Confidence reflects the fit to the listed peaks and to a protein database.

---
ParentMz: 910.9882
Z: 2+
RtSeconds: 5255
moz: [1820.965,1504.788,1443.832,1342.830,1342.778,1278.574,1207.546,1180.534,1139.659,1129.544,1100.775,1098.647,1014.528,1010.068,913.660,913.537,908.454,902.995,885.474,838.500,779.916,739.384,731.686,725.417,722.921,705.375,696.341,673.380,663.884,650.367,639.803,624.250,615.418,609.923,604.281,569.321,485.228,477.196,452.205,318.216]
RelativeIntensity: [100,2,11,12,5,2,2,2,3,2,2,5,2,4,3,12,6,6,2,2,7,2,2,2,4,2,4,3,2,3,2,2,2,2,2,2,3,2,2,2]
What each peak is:
b11++	604.281
b12++	639.803
b13++	696.341
y15++	779.916
b8	908.454
y9	913.537
y11	1098.647
b11	1207.546
y13	1342.778
y14	1443.832
b14	1504.788
Peptide: YVDTPFGKPSDALILGK
P(correct): 0.99
Alternatives: none
Mods: none | Elemental formula: C85H133N19O25 | Calculated mass: 1819.9720 Da | Mass error: -5.6 ppm | Explained intensity: 25% | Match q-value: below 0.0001 | Source protein: S-methyl-5'-thioadenosine phosphorylase (MTAP, Q13126) | Taxon: Homo sapiens | Observed mass: 1819.962 Da | Stretches of unproven order: Y1-V2, P5-F6, G7-K8, P9-D11, L15-K17

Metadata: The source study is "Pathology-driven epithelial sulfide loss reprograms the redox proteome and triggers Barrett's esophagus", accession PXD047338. The specimen is from Homo sapiens. Recorded for this sample: material: esophageal biopsy. Enzyme: trypsin. Measured on timsTOF Pro 2.